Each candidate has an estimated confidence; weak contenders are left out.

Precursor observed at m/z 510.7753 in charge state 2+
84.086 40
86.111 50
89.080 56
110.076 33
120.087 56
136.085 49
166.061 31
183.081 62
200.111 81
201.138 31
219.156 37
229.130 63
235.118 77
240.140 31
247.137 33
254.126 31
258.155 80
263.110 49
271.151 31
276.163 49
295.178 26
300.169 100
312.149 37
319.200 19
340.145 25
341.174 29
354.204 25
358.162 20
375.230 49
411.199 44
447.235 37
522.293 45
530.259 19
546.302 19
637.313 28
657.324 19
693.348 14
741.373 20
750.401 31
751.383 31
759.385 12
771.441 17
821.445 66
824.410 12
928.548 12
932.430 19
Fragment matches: y7+ at 821.445, y3+ at 375.230, y4+ at 522.293, y6+ at 750.401, y5+ at 637.313
Match: AQALDFVEK (90%)
Elemental formula: C46H73N11O15
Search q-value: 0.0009
Residues whose order the peaks leave open: A1-Q2, V7-K9

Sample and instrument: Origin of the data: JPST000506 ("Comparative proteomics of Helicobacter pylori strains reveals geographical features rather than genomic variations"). Sample conditions: organism: Helicobacter pylori. Proteolysis: trypsin.